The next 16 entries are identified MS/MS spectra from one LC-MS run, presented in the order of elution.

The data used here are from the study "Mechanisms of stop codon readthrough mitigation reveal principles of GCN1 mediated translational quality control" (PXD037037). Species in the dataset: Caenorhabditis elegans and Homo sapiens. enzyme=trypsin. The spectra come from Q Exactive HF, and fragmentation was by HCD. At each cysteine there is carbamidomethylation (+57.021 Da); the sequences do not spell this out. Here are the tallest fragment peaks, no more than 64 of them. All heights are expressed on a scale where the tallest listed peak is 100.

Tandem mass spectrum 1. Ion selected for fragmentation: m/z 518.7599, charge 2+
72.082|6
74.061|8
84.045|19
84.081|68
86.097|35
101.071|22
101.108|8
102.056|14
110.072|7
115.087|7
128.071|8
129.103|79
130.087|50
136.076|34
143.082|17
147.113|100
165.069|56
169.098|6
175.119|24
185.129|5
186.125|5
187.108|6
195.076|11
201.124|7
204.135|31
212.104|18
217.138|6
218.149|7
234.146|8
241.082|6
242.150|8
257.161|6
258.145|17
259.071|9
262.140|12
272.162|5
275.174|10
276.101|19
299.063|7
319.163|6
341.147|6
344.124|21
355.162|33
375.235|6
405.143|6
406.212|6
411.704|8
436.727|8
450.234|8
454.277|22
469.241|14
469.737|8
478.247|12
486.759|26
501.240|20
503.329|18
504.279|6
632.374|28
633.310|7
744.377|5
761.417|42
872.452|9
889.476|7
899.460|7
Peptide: M(ox)QEESLRK
Estimated confidence: 99%
Interpreted peaks:
147.11,y1
129.10,y1-H2O
84.08,imm(K-NH3)
130.09,y1-NH3
761.42,y6
86.10,imm(L/I)
632.37,y5
486.76,prec-CH4SO++
101.07,imm(Q)
84.05,imm(E-H2O)
276.10,b2
212.10,b2-CH4SO
503.33,y4
102.06,imm(E)
872.45,y7-NH3
101.11,imm(K)
436.73,y7-NH3++
889.48,y7
405.14,b3
341.15,b3-CH4SO

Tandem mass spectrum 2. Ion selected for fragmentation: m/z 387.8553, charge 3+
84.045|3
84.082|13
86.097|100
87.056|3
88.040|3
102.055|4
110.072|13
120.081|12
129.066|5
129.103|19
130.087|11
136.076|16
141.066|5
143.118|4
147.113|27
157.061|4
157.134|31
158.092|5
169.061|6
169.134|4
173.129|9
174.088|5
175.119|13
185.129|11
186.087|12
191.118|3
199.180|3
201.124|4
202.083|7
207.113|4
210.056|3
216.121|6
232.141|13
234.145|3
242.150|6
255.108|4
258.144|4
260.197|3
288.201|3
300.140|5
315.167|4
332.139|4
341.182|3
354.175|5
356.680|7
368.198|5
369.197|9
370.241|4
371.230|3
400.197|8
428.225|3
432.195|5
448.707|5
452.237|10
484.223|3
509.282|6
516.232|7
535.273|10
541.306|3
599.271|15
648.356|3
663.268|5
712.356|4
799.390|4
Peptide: LANSLM(ox)M(ox)HGR
Estimated confidence: 99%
Interpreted peaks:
86.10,imm(L/I)
157.13,a2
599.27,y5-CH4SO
110.07,imm(H)
232.14,y2
175.12,y1
186.09,AN internal
185.13,b2
452.24,y4-CH4SO
369.20,y3
173.13,SL-CO internal
400.20,y7-CH4SO++
202.08,NS internal
516.23,y4
663.27,y5
158.09,y1-NH3
174.09,NS-CO internal
300.14,y5-CH4SO++
432.20,y7++
368.20,b4-H2O
201.12,SL internal
712.36,y6-CH4SO
332.14,y5++
799.39,y7-CH4SO
315.17,NSL internal
87.06,imm(N)

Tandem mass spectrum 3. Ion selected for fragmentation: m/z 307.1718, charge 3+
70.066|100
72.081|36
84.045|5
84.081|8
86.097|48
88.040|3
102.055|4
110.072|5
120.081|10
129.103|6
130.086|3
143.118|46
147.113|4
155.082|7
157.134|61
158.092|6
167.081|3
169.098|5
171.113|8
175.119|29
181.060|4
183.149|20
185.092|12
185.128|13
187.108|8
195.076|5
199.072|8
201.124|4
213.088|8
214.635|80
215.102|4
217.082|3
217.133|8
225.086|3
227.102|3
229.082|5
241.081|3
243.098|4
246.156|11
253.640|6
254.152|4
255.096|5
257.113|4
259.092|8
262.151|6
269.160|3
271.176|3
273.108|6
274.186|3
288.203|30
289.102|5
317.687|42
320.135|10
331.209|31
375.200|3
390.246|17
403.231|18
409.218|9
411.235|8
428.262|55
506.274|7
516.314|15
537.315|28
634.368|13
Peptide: AVDPFSRK
Estimated confidence: 99%
Interpreted peaks:
70.07,imm(P)
143.12,a2
317.69,y5++
72.08,imm(V)
537.32,y4
390.25,y3
634.37,y5
120.08,imm(F)
171.11,b2
84.08,imm(K-NH3)
129.10,y1-H2O
147.11,y1
130.09,y1-NH3
88.04,imm(D)
375.20,y6++
269.16,y4++

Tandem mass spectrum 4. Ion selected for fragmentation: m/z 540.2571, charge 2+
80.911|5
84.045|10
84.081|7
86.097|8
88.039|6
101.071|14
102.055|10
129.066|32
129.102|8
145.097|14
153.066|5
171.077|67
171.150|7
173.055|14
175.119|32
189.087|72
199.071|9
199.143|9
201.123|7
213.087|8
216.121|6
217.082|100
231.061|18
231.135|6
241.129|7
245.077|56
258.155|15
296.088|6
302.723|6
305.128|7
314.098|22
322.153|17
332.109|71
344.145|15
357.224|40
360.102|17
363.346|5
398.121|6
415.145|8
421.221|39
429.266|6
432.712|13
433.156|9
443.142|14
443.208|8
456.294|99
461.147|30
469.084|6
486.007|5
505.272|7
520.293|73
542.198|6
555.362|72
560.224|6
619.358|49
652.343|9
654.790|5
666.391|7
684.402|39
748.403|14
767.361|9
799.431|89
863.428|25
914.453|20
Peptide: TDDEVVVM(ox)R
Estimated confidence: 99%
Interpreted peaks:
217.08,b2
456.29,y4-CH4SO
799.43,y7-CH4SO
520.29,y4
189.09,a2
555.36,y5-CH4SO
332.11,b3
245.08,DE internal
619.36,y5
357.22,y3-CH4SO
421.22,y3
684.40,y6-CH4SO
175.12,y1
461.15,b4
863.43,y7
314.10,b3-H2O
914.45,y8-CH4SO
231.06,DD internal
322.15,y2
360.10,DDE internal
344.15,DEV internal
258.16,y2-CH4SO
443.14,b4-H2O
748.40,y6
84.05,imm(E-H2O)
102.06,imm(E)
199.07,b2-H2O
433.16,a4
199.14,VV internal
171.15,VV-CO internal
305.13,y2-NH3
88.04,imm(D)
560.22,b5

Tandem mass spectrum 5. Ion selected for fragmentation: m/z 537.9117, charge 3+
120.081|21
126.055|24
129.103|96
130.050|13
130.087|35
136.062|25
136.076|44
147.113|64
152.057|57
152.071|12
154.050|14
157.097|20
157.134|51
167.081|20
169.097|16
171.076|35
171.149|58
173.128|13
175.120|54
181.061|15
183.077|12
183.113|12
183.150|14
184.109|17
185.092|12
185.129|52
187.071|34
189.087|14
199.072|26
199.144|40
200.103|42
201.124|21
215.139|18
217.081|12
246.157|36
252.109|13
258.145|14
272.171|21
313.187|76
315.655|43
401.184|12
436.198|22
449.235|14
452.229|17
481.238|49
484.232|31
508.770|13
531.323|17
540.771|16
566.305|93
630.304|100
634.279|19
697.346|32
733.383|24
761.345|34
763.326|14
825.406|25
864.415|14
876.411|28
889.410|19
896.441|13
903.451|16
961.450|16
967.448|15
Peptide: ESEGELSM(ox)SDDRLK
Estimated confidence: 90%
Interpreted peaks:
129.10,y1-H2O
147.11,y1
130.09,y1-NH3
484.23,y8++
199.07,b2-H2O
733.38,y6
452.23,y8-CH4SO++
531.32,y4
540.77,y9++
903.45,y8-CH4SO
967.45,y8
189.09,a2
508.77,y9-CH4SO++
217.08,b2

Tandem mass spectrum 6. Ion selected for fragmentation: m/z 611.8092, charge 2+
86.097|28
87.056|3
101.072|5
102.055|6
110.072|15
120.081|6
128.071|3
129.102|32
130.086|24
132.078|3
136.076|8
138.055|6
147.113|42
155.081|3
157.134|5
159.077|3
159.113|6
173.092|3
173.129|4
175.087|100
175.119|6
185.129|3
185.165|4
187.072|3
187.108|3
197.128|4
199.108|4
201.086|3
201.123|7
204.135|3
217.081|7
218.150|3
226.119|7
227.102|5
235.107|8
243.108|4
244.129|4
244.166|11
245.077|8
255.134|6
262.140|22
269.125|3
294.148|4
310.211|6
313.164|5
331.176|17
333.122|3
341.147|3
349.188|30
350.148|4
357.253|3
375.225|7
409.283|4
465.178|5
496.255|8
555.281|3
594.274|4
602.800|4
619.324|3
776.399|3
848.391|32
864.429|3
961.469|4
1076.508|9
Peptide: ERYGIGGDIDK
Estimated confidence: 90%
Interpreted peaks:
147.11,y1
129.10,y1-H2O
848.39,b8
86.10,imm(L/I)
130.09,y1-NH3
262.14,y2
1076.51,b10
136.08,imm(Y)
375.23,y3
102.06,a1
602.80,prec-H2O++
961.47,b9
244.13,y2-H2O
619.32,b5
269.13,b2-NH3

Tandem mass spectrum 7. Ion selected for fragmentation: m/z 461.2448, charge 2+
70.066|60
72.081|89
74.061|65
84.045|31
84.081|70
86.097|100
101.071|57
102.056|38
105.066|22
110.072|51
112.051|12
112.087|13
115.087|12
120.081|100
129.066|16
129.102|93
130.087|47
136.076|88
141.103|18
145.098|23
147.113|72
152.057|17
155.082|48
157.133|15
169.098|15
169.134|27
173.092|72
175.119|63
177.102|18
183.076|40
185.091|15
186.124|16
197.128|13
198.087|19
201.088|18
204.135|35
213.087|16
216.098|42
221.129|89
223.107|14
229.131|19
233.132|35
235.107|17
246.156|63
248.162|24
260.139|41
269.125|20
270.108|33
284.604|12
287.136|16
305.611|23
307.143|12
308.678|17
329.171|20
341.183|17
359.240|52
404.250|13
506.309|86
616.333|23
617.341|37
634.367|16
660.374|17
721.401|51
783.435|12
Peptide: EASQFLAR
Estimated confidence: 99%
Interpreted peaks:
120.08,imm(F)
86.10,imm(L/I)
506.31,y4
173.09,a2
175.12,y1
246.16,y2
101.07,imm(Q)
359.24,y3
721.40,y6
183.08,b2-H2O
102.06,a1
617.34,y5-NH3
270.11,b3-H2O
84.05,imm(E-H2O)
269.13,ASQ-H2O internal
229.13,y2-NH3
201.09,b2
287.14,ASQ internal
634.37,y5
112.09,imm(R-NH3)

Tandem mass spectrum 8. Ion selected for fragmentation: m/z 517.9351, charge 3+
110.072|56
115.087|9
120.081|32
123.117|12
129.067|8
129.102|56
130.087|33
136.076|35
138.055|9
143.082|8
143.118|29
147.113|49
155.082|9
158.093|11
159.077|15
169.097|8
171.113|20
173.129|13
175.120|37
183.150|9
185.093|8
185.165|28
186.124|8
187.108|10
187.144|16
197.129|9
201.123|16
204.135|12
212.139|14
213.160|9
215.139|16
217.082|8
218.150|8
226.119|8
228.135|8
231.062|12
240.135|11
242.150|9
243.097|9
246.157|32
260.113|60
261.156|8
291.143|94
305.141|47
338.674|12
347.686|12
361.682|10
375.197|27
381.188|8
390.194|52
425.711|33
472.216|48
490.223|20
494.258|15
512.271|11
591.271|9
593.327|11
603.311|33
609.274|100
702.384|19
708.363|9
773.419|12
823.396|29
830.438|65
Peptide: AREDHIGAVLDEAR
Estimated confidence: 99%
Interpreted peaks:
609.27,b5
830.44,y8
110.07,imm(H)
390.19,b7++
472.22,b4
305.14,b5++
175.12,y1
425.71,b8++
603.31,y5
246.16,y2
143.12,IG-CO internal
185.17,VL-CO internal
375.20,y3
490.22,y4
171.11,IG internal
702.38,y6
494.26,y13+++
773.42,y7
158.09,y1-NH3
361.68,b6++
242.15,IGA internal
213.16,VL internal
591.27,b5-H2O
228.14,GAV internal
129.07,GA internal
381.19,b7-H2O++

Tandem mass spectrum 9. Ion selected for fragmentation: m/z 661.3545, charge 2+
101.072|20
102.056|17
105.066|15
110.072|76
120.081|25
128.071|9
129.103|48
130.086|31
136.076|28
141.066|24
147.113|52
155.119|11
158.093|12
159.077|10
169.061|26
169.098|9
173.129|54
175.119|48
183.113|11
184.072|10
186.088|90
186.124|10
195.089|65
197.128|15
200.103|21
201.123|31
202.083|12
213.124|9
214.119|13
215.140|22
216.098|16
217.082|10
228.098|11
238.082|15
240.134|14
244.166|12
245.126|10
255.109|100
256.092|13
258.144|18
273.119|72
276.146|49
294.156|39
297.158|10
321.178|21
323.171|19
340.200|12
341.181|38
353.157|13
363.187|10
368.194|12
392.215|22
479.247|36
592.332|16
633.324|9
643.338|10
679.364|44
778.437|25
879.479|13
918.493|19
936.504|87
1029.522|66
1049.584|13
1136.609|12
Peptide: ANSIGTVSLSASSK
Estimated confidence: 99%
Interpreted peaks:
255.11,b3-H2O
186.09,b2
936.50,y10
273.12,b3
173.13,SI-CO internal
147.11,y1
129.10,y1-H2O
679.36,y7
479.25,y5
201.12,SI internal
130.09,y1-NH3
169.06,b2-NH3
778.44,y8
141.07,GT-H2O internal
392.22,y4
321.18,y3
918.49,y10-H2O
258.14,SIG internal
592.33,y6
240.13,SIG-H2O internal
879.48,y9
1049.58,y11
256.09,b3-NH3
158.09,a2
1136.61,y12
202.08,NS internal
368.19,b4-H2O
183.11,SI-H2O internal
159.08,GT internal
643.34,b7
245.13,a3
184.07,NS-H2O internal

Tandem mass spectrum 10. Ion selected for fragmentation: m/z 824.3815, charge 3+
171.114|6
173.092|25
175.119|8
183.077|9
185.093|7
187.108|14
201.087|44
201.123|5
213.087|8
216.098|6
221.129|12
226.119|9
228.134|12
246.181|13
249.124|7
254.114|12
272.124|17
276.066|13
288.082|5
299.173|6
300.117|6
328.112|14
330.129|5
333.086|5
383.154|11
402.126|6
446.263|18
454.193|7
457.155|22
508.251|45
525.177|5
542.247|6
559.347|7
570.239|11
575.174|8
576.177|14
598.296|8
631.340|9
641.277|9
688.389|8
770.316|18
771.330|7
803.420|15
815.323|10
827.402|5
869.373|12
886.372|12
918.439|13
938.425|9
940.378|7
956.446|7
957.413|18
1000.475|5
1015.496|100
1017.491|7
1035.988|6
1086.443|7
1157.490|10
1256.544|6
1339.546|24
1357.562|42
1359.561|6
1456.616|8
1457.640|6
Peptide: EAAEAARQENGDDVPDDEIAEVK
Estimated confidence: 99%
Interpreted peaks:
1015.50,y9
508.25,y9++
201.09,b2
1357.56,b13
173.09,a2
1339.55,b13-H2O
457.16,PDDE internal
446.26,y4
272.12,b3
803.42,y7
328.11,PDD internal
246.18,y2
918.44,y8
254.11,b3-H2O
570.24,PDDEI internal
383.15,b4-H2O
183.08,b2-H2O
641.28,PDDEIA internal
938.43,b9-H2O
213.09,PD internal
1456.62,b14
688.39,y6
454.19,b5-H2O
559.35,y5
956.45,b9
185.09,PD-CO internal
1035.99,y19++
402.13,NGDD internal
1000.48,y18++
827.40,b8
330.13,DDV internal
288.08,GDD internal

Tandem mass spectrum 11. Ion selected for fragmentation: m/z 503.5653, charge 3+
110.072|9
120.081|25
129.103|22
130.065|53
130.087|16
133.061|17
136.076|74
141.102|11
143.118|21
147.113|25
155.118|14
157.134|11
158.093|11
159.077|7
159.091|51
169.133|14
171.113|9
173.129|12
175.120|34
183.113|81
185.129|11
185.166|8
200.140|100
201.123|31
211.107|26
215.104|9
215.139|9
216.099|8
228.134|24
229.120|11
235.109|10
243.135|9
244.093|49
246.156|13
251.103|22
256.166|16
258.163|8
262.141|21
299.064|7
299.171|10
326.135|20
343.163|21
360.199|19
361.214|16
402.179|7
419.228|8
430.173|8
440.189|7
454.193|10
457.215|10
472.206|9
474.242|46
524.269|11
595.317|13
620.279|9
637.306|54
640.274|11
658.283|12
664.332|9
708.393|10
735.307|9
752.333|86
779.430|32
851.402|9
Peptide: EVDQWVDYNNAR
Estimated confidence: 99%
Interpreted peaks:
752.33,y6
136.08,imm(Y)
637.31,y5
159.09,imm(W)
244.09,DQ internal
474.24,y4
175.12,y1
201.12,a2
211.11,b2-H2O
343.16,VDQ internal
326.14,b3-H2O
360.20,y3
246.16,y2
658.28,b5
640.27,b5-H2O
158.09,y1-NH3
229.12,b2
454.19,b4-H2O
457.22,y4-NH3
472.21,b4
620.28,y5-NH3
851.40,y7
735.31,y6-NH3
215.10,VD internal
216.10,DQ-CO internal
430.17,DQW internal

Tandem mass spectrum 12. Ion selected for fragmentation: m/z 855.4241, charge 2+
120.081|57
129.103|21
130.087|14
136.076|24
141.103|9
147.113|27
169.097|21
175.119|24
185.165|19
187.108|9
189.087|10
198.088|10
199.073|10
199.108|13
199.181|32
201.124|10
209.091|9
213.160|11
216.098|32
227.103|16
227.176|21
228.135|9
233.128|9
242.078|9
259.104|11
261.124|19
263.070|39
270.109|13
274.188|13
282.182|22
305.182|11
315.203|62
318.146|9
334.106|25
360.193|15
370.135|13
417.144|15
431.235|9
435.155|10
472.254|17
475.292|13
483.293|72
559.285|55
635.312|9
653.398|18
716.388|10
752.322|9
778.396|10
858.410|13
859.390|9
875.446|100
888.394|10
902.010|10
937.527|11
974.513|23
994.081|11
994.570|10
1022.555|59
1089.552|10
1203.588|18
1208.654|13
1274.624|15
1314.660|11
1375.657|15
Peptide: TSFSENDYLGIPAPAK
Estimated confidence: 90%
Interpreted peaks:
483.29,y5
315.20,y3
120.08,imm(F)
147.11,y1
136.08,imm(Y)
282.18,IPA internal
129.10,y1-H2O
653.40,y7
130.09,y1-NH3
201.12,y2-NH3
189.09,b2
318.15,b3-H2O
Likely co-fragmented peptide: M(ox)DATANDVPPMFEVR (2+, m/z 854.89): y1 175.12, b2 263.07, y2 274.19, b3 334.11, b4 435.16, y6 778.40, y7 875.45, y8 974.51, y10 1203.59, y11 1274.62

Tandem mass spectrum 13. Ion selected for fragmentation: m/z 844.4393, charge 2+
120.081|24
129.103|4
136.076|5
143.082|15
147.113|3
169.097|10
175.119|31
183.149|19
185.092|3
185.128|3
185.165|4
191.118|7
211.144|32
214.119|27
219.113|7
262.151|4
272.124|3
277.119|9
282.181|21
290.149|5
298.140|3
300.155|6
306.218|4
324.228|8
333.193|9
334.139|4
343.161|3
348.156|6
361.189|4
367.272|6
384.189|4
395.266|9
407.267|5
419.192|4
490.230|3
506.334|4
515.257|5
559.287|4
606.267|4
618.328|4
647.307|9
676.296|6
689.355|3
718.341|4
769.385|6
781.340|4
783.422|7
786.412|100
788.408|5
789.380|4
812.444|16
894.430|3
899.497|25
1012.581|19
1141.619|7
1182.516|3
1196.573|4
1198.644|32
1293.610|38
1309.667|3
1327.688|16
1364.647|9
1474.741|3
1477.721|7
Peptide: LPLAPSSQLFNEESR
Estimated confidence: 99%
Interpreted peaks:
1293.61,y11
211.14,b2
175.12,y1
120.08,imm(F)
282.18,PLA internal
183.15,a2
647.31,y11++
395.27,b4
1364.65,y12
324.23,b3
1477.72,y13
367.27,a4
781.34,y6
262.15,y2
306.22,b3-H2O
343.16,APSS internal
272.12,PSS internal
894.43,y7

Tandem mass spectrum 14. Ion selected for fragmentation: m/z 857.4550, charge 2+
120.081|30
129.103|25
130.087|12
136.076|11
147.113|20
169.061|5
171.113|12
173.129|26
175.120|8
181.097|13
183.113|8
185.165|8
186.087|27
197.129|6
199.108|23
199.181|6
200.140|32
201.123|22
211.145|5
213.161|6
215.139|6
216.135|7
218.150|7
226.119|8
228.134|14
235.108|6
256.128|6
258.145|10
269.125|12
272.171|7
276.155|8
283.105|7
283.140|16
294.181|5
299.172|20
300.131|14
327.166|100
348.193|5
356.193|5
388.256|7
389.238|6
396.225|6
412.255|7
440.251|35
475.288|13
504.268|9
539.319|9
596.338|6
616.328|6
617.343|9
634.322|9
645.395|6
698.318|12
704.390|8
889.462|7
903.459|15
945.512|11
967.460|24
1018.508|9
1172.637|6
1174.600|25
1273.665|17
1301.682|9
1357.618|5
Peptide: GQNLEQVNWAVSGLAK
Estimated confidence: 99%
Interpreted peaks:
200.14,y2-H2O
186.09,b2
129.10,y1-H2O
201.12,y2-NH3
147.11,y1
300.13,b3
475.29,y5
130.09,y1-NH3
945.51,y9
1301.68,y12
283.11,b3-NH3
388.26,y4
218.15,y2
1172.64,y11
645.40,y7
169.06,b2-NH3

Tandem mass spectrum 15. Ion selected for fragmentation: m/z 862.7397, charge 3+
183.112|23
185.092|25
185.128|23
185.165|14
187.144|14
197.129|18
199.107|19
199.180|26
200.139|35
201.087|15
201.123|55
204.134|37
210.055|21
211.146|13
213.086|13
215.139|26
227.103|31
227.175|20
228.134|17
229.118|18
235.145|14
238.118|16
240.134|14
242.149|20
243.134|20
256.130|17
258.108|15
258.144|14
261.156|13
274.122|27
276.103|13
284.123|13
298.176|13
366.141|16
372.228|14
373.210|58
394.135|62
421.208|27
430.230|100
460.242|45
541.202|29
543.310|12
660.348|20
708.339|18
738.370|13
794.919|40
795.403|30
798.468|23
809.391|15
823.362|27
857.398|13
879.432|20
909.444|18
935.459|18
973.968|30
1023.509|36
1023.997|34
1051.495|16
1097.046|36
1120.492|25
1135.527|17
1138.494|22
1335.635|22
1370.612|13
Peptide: KFDSMVDIDSIEAAEM(ox)QSISPEK
Estimated confidence: 90%
Interpreted peaks:
373.21,y3
460.24,y4
823.36,b7
1120.49,b10-H2O
1335.64,y12
1138.49,b10
660.35,y6
708.34,b6
935.46,y8
1135.53,y10
1051.50,b9
258.14,y2-H2O

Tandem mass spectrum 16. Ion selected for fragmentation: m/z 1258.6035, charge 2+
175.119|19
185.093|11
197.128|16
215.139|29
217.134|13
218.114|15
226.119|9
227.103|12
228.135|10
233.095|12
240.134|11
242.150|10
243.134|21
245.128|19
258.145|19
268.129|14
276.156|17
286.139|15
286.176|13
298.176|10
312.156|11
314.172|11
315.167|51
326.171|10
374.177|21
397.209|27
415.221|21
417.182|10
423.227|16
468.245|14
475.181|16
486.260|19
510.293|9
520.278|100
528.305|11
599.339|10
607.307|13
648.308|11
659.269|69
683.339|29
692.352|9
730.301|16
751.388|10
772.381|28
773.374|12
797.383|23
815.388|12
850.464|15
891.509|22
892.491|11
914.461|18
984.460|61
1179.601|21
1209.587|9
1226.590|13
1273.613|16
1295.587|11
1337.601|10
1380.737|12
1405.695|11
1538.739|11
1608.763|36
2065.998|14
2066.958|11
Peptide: GFGVM(ox)LGHVFM(ox)EPATINYPFEK
Estimated confidence: 90%
Interpreted peaks:
520.28,y4
683.34,y5
797.38,y6
1179.60,y10
258.15,y2-H2O
914.46,b9
276.16,y2
423.23,y3
1273.61,b12-CH4SO
850.46,b9-CH4SO
286.18,ATI internal
815.39,b8
751.39,b8-CH4SO
1337.60,b12